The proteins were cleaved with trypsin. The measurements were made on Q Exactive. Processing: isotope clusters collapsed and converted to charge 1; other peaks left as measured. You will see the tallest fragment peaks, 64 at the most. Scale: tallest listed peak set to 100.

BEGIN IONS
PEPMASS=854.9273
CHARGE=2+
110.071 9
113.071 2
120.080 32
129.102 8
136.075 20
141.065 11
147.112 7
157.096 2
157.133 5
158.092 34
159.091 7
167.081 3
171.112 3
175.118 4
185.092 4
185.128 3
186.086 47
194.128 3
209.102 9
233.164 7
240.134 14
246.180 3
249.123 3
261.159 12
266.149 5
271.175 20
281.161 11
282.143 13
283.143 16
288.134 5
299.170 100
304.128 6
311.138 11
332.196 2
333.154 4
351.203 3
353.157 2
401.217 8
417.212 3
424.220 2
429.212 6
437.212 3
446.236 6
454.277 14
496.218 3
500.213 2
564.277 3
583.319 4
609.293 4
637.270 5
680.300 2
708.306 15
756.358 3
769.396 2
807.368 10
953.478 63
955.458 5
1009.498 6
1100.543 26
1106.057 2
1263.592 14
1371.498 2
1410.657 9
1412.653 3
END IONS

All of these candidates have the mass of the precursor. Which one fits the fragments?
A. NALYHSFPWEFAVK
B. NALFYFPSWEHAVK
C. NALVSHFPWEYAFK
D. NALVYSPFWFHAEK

(B)

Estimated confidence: 99%
What each peak is:
- y1, 147.112
- y2, 246.180
- y4, 454.277
- y5, 583.319
- y6, 769.396
- y8, 953.478
- y9, 1100.543
- y10, 1263.592
- y11, 1410.657
- b2, 186.086
- b3, 299.170
- b4, 446.236
- b5, 609.293
- b6, 756.358
- y1-H2O, 129.102
- b3-H2O, 281.161
- b3-NH3, 282.143
- b4-NH3, 429.212
- a2, 158.092
- a3, 271.175
- PS-CO internal, 157.096
- AL-CO internal, 157.133
- PS-H2O internal, 167.081
- AV internal, 171.112
- PS internal, 185.092
- AL internal, 185.128
- HA internal, 209.102
- LF-CO internal, 233.164
- LF internal, 261.159
- FY-CO internal, 283.143
- FY internal, 311.138
- ALF internal, 332.196
- LFY internal, 424.220
- EHAV internal, 437.212
- PSWE internal, 500.213
- PSWEH internal, 637.270
- PSWEHA internal, 708.306
- H immonium, 110.071
- F immonium, 120.080
- Y immonium, 136.075
- W immonium, 159.091